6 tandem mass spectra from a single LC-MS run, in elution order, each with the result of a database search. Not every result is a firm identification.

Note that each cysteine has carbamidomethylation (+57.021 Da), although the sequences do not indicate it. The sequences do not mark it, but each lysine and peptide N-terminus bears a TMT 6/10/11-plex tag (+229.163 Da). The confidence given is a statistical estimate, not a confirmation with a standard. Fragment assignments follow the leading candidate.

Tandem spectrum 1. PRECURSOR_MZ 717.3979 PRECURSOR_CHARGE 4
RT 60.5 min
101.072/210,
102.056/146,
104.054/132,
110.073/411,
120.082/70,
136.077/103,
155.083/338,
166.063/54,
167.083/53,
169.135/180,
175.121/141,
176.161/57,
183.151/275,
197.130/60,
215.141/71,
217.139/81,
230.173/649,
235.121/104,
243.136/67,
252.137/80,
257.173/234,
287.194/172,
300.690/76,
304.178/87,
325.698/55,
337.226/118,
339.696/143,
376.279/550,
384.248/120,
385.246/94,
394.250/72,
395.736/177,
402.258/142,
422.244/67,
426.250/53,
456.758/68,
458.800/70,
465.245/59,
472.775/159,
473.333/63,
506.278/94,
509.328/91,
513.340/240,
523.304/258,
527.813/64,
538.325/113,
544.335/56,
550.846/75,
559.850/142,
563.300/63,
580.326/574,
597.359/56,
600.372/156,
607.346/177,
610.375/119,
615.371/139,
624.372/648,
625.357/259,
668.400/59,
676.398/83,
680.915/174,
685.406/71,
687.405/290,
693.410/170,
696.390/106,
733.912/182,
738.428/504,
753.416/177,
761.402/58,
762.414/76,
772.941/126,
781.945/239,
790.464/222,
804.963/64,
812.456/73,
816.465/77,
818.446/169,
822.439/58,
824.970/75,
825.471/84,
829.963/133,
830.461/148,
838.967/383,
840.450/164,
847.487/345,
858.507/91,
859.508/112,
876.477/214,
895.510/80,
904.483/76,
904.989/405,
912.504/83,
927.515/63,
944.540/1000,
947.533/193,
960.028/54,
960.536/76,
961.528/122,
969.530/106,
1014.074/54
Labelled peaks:
- 376.279: y(1) +K
- 513.340: y(2) +H
- 257.173: y(2)^2
- 600.372: y(3) +S
- 300.690: y(3)^2
- 687.405: y(4) +S
- 818.446: y(5) +M
- 402.258: b(3)^2 +SKE
- 458.800: b(4)^2 +L
- 509.328: b(5)^2 +T
- 559.850: b(6)^2 +T
- 624.372: b(7)^2 +E
- 680.915: b(8)^2 +I
- 738.428: b(9)^2 +D
- 781.945: b(10)^2 +S
- 838.967: b(11)^2 +N
- 895.510: b(12)^2 +I
- 960.028: b(13)^2 +E
- 465.245: y(6)-NH3^2
- 550.846: b(6)-H2O^2
- 615.371: b(7)-H2O^2
- 772.941: b(10)-H2O^2
- 829.963: b(11)-H2O^2
- 830.461: b(11)-NH3^2
- 101.072: Q immonium
- 102.056: E immonium
- 104.054: M immonium
- 110.073: H immonium
- 230.173: whole tag
- 960.536: b(13)^2 isotope
Rank 1: SKELTTEIDSNIEQMSSHK via the M+2 peak (confidence 0.99)

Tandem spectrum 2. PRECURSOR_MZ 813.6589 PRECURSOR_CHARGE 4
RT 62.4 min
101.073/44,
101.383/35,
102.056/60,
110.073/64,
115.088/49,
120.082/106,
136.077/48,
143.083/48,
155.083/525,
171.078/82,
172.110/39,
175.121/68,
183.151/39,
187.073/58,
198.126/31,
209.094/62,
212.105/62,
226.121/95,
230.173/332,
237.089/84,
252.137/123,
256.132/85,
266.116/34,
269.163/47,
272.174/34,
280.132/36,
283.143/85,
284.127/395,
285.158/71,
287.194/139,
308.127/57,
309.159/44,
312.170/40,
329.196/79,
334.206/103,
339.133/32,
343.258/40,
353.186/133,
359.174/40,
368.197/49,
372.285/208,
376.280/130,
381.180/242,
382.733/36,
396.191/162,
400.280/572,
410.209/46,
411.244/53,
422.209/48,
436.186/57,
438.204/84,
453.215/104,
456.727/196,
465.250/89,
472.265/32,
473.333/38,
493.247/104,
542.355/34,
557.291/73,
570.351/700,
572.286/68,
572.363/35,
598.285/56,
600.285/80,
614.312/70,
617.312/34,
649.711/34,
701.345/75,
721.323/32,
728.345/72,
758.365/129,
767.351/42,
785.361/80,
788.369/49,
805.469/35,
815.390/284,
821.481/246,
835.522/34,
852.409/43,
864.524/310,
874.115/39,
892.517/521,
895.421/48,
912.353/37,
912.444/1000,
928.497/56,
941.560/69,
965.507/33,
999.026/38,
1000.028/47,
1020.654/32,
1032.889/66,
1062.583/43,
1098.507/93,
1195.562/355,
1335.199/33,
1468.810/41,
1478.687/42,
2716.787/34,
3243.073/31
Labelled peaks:
- 175.121: y(1) +R
- 272.174: y(2) +P
- 329.196: y(3) +G
- 557.291: y(5) +PM
- 614.312: y(6) +G
- 701.345: y(7) +S
- 758.365: y(8) +G
- 815.390: y(9) +G
- 912.444: y(10) +P
- 456.727: y(10)^2
- 1098.507: y(12) +GE
- 1195.562: y(13) +P
- 598.285: y(13)^2
- 1478.687: y(16) +PGE
- 788.369: y(17)^2 +P
- 287.194: b(1) +G
- 400.280: b(2) +L
- 570.351: b(4) +P[Oxidation]G
- 821.481: b(7) +PPG
- 892.517: b(8) +A
- 1062.583: b(10) +P[Oxidation]G
- 312.170: y(3)-NH3
- 895.421: y(10)-NH3
- 372.285: a(2)
- 542.355: a(4)
- 864.524: a(8)
- 143.083: internal P[Oxidation]G-CO
- 155.083: internal GP
- 171.078: internal P[Oxidation]G
- 187.073: internal GE
- 198.126: internal PQ-CO
- 212.105: internal PGG
- 226.121: internal PQ
- 252.137: internal GPP
- 266.116: internal PGE-H2O
- 283.143: internal GPQ
- 284.127: internal PGE
- 309.159: internal GPPG
- 381.180: internal PPGE
- 396.191: internal P[Oxidation]GPQ
- 422.209: internal P[Oxidation]GPPG
- 438.204: internal PGEPG
- 453.215: internal P[Oxidation]GPQG
- 493.247: internal P[Oxidation]GPPGA
- 600.285: internal P[Oxidation]GPQGF
- 101.073: Q immonium
- 102.056: E immonium
- 120.082: F immonium
- 230.173: whole tag
Rank 1: GLP[Oxidation]GPPGAP[Oxidation]GPQGFQGPPGEPGEPGGSGPMGPR (confidence 0.75); alternatively something unlisted (confidence 0.25)

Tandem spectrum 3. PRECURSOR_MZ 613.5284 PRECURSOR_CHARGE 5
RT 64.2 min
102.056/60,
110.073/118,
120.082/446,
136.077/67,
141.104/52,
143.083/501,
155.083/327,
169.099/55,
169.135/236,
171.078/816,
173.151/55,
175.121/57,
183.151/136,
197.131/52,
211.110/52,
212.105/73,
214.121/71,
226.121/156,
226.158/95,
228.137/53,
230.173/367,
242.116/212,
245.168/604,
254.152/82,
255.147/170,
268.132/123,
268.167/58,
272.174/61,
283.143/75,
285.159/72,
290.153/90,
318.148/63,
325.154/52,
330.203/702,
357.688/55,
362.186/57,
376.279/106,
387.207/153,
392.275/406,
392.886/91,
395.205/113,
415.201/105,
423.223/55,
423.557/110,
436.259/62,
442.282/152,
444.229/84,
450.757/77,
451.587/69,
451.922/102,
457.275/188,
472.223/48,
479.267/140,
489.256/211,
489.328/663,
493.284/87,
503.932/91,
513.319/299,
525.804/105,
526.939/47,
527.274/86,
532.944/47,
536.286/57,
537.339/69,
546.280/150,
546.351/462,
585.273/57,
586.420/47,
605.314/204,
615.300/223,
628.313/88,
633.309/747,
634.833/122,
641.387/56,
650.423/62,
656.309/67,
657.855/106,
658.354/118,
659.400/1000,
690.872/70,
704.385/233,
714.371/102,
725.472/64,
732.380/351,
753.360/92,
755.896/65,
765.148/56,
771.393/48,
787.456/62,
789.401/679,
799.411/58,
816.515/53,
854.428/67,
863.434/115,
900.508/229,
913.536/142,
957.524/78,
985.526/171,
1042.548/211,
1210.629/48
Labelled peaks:
- 376.279: y(1) +K
- 489.328: y(2) +P[Oxidation]
- 245.168: y(2)^2
- 546.351: y(3) +G
- 659.400: y(4) +P[Oxidation]
- 330.203: y(4)^2
- 787.456: y(6) +GA
- 900.508: y(7) +P[Oxidation]
- 450.757: y(7)^2
- 657.855: y(11)^2
- 489.256: b(3) +GSD
- 546.280: b(4) +G
- 633.309: b(5) +S
- 732.380: b(6) +V
- 789.401: b(7) +G
- 985.526: b(9) +PV
- 1042.548: b(10) +G
- 1210.629: b(12) +PA
- 641.387: y(4)-H2O
- 615.300: b(5)-H2O
- 714.371: b(6)-H2O
- 771.393: b(7)-H2O
- 605.314: a(5)
- 704.385: a(6)
- 957.524: a(9)
- 141.104: internal PA-CO
- 143.083: internal P[Oxidation]G-CO
- 155.083: internal GP
- 169.099: internal PA
- 169.135: internal PV-CO
- 171.078: internal P[Oxidation]G
- 197.131: internal PV
- 211.110: internal PP[Oxidation]
- 226.121: internal GPA
- 242.116: internal P[Oxidation]GA
- 254.152: internal VGP
- 268.132: internal GPP[Oxidation]
- 268.167: internal GPI
- 283.143: internal GPAG
- 318.148: internal P[Oxidation]GF
- 325.154: internal GPP[Oxidation]G
- 415.201: internal PP[Oxidation]GF
- 436.259: internal PAGPI
- 479.267: internal PVGPAG
- 493.284: internal PAGPIG
- 585.273: internal PP[Oxidation]GFP[Oxidation]G
- 120.082: F immonium
- 230.173: whole tag
- 658.354: y(11)^2 isotope
Rank 1: GSDGSVGPVGPAGPIGSAGPP[Oxidation]GFP[Oxidation]GAP[Oxidation]GP[Oxidation]K (confidence 0.70); alternatively something unlisted (confidence 0.30)

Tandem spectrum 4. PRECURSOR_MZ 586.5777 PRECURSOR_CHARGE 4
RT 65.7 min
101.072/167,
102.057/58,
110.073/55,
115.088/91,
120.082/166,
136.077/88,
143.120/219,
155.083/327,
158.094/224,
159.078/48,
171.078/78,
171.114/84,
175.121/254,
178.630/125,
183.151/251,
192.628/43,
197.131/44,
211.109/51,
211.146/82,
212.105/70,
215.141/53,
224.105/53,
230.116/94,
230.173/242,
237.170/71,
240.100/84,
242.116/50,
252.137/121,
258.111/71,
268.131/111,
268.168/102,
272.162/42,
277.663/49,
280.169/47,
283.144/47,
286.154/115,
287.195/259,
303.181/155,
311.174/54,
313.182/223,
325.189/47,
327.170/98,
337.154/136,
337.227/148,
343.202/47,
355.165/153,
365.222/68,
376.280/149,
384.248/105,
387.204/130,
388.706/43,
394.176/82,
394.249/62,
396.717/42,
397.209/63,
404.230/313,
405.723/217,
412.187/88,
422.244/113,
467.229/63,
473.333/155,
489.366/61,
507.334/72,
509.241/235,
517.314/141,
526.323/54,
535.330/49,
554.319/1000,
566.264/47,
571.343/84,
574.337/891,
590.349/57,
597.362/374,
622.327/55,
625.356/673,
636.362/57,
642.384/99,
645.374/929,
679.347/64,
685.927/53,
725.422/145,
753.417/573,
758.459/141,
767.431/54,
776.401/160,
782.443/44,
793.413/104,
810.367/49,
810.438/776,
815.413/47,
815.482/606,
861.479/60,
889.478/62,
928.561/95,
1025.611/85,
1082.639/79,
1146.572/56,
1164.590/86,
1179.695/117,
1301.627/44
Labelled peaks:
- 175.121: y(1) +R
- 303.181: y(3) +GA
- 404.230: y(4) +T
- 517.314: y(5) +L
- 574.337: y(6) +G
- 645.374: y(7) +A
- 758.459: y(8) +I
- 815.482: y(9) +G
- 928.561: y(10) +L
- 1025.611: y(11) +P
- 1082.639: y(12) +G
- 1179.695: y(13) +P
- 590.349: y(13)^2
- 767.431: y(17)^2
- 287.195: b(1) +G
- 384.248: b(2) +P
- 554.319: b(4) +P[Oxidation]G
- 625.356: b(5) +A
- 753.417: b(6) +Q
- 810.438: b(7) +G
- 1164.590: b(11)
- 158.094: y(1)-NH3
- 286.154: y(3)-NH3
- 387.204: y(4)-NH3
- 793.413: b(7)-NH3
- 889.478: b(8)-H2O
- 526.323: a(4)
- 597.362: a(5)
- 725.422: a(6)
- 782.443: a(7)
- 143.120: internal LG-CO
- 155.083: internal GP
- 159.078: internal TG
- 171.078: internal P[Oxidation]G
- 171.114: internal LG
- 183.151: internal PL-CO
- 197.131: internal LT-H2O
- 211.109: internal PP[Oxidation]
- 211.146: internal PL
- 212.105: internal TGA-H2O
- 215.141: internal LT
- 230.116: internal TGA
- 240.100: internal P[Oxidation]GS-H2O
- 242.116: internal P[Oxidation]GA
- 252.137: internal PGP
- 258.111: internal P[Oxidation]GS
- 268.131: internal PP[Oxidation]G
- 268.168: internal GPL
- 272.162: internal GLT
- 283.144: internal QGP
- 325.189: internal GPLG
- 343.202: internal AGLT
- 355.165: internal PP[Oxidation]GS
- 365.222: internal PGPL
- 412.187: internal P[Oxidation]GSPG
- 422.244: internal PGPLG
- 467.229: internal PP[Oxidation]GAQ
- 509.241: internal PP[Oxidation]GSPG
- 535.330: internal PGPLGI
- 101.072: Q immonium
- 230.173: whole tag
Rank 1: GPP[Oxidation]GAQGPP[Oxidation]GSPGPLGIAGLTGAR (confidence 0.70); alternatively something unlisted (confidence 0.30)

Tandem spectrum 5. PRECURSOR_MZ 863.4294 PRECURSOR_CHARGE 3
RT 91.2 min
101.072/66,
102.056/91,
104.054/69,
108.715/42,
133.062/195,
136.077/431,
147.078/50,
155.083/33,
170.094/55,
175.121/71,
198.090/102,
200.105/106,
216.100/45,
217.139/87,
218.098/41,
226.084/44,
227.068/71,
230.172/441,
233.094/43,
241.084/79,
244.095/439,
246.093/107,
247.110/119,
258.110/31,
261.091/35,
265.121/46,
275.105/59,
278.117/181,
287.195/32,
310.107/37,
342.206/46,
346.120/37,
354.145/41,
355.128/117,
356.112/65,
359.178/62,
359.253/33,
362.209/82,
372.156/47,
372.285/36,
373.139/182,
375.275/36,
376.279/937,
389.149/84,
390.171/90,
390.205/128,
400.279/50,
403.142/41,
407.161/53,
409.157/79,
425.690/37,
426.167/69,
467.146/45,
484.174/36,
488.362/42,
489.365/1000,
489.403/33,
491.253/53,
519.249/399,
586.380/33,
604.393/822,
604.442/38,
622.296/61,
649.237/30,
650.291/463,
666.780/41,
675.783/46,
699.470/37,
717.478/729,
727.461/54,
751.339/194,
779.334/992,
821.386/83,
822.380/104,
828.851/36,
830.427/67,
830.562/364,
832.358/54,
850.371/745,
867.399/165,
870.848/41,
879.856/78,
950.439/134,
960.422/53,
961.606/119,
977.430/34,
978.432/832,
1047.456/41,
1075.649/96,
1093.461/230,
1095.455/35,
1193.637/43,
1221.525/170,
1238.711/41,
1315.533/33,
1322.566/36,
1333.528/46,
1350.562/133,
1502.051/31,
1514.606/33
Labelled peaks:
- 376.279: y(1) +K
- 489.365: y(2) +I
- 604.393: y(3) +D
- 717.478: y(4) +L
- 830.562: y(5) +L
- 961.606: y(6) +M
- 1075.649: y(7) +N
- 1238.711: y(8) +Y
- 390.205: b(1) +C
- 519.249: b(2) +E
- 650.291: b(3) +M
- 779.334: b(4) +E
- 850.371: b(5) +A
- 978.432: b(6) +Q
- 1093.461: b(7) +N[Deamidated]
- 1221.525: b(8) +Q
- 1350.562: b(9) +E
- 359.253: y(1)-NH3
- 586.380: y(3)-H2O
- 699.470: y(4)-H2O
- 832.358: b(5)-H2O
- 960.422: b(6)-H2O
- 1333.528: b(9)-NH3
- 362.209: a(1)
- 491.253: a(2)
- 622.296: a(3)
- 751.339: a(4)
- 822.380: a(5)
- 950.439: a(6)
- 1322.566: a(9)
- 200.105: internal AQ
- 216.100: internal QN[Deamidated]-CO
- 218.098: internal NM-CO
- 244.095: internal QN[Deamidated]
- 246.093: internal NM
- 258.110: internal QE
- 261.091: internal EM
- 278.117: internal YN
- 342.206: internal LLD
- 355.128: internal N[Deamidated]QE-H2O
- 359.178: internal NML
- 372.156: internal QN[Deamidated]Q
- 373.139: internal N[Deamidated]QE
- 389.149: internal EYN-H2O
- 407.161: internal EYN
- 409.157: internal YNM
- 101.072: Q immonium
- 102.056: E immonium
- 104.054: M immonium
- 136.077: Y immonium
- 230.172: whole tag
Rank 1: CEMEAQN[Deamidated]QEYNMLLDIK (confidence 0.99)

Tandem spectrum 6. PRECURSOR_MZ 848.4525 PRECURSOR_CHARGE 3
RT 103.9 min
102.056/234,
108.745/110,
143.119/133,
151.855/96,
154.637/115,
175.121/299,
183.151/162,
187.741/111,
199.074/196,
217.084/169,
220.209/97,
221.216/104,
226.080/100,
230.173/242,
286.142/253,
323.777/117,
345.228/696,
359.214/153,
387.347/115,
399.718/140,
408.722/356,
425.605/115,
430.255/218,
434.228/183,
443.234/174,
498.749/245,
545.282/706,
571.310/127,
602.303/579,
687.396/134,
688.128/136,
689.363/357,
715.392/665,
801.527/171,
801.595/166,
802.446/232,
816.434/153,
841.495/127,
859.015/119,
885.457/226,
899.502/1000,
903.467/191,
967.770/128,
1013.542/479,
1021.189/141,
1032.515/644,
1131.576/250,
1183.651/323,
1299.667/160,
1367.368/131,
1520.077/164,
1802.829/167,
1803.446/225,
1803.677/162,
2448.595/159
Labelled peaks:
- 175.121: y(1) +R
- 345.228: y(3) +LG
- 689.363: y(6) +QTD
- 802.446: y(7) +I
- 899.502: y(8) +P
- 1013.542: y(9) +N
- 1183.651: y(11) +GL
- 359.214: b(1) +E
- 430.255: b(2) +A
- 545.282: b(3) +N[Deamidated]
- 602.303: b(4) +G
- 715.392: b(5) +I
- 816.434: b(6) +T
- 903.467: b(7) +S
- 1032.515: b(8) +E
- 1131.576: b(9) +V
- 443.234: y(4)-NH3
- 885.457: b(7)-H2O
- 687.396: a(5)
- 199.074: internal SE-H2O
- 217.084: internal SE
- 286.142: internal N[Deamidated]GI
- 102.056: E immonium
- 230.173: whole tag
Rank 1: EAN[Deamidated]GITSEVLDGLNPIQTDLGR via the M+1 peak (confidence 0.90)

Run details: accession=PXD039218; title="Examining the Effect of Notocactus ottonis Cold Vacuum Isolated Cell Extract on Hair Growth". Topical application of a cactus (Notocactus ottonis) cell extract, minoxidil (positive control) or vehicle was tested for hair growth in mice. Back skin was sampled at 1, 2 and 3 weeks for TMT-based proteomics. Experimental condition: organism: Mus musculus; material: skin; treatment: vehicle (propylene glycol, ethanol, water); time: 1 week; fraction: 4. Digestion enzyme: trypsin. Data were collected with HCD fragmentation on Q Exactive.